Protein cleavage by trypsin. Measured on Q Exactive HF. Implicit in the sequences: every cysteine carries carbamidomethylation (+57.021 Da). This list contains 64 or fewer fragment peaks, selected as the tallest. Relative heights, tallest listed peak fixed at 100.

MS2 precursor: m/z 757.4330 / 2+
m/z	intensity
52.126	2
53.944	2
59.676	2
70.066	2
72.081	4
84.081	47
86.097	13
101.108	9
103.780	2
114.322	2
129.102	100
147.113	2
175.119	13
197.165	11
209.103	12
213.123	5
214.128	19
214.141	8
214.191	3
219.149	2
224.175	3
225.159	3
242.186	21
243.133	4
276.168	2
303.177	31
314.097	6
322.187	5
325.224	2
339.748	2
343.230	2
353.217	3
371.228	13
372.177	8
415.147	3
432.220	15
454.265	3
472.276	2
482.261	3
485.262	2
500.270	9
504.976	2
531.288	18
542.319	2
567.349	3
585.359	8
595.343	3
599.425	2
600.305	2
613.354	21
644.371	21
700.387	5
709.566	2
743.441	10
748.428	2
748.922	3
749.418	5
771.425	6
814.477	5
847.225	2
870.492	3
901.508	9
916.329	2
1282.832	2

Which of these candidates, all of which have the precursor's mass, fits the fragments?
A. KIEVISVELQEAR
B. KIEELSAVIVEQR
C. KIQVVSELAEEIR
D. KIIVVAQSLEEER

B, peptide KIEELSAVIVEQR. A count of matched b and y ions gives 3 for A, 15 for B, 2 for C and 2 for D.

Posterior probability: 0.99
Assignments: imm. V 72.081 | imm. K-NH3 84.081 | imm. L/I 86.097 | a1 101.108 | y1 175.119 | a2 214.191 | b2-H2O 224.175 | b2-NH3 225.159 | b2 242.186 | internal IE 243.133 | y2 303.177 | a3 343.230 | b3-H2O 353.217 | b3 371.228 | internal IEE 372.177 | y3 432.220 | a4 472.276 | b4-H2O 482.261 | internal IEEL 485.262 | b4 500.270 | y4 531.288 | a5 585.359 | b5-H2O 595.343 | b5 613.354 | y5 644.371 | b6 700.387 | y6 743.441 | parent-H2O++ 748.428 | parent-NH3++ 748.922 | b7 771.425 | y7 814.477 | b8 870.492 | y8 901.508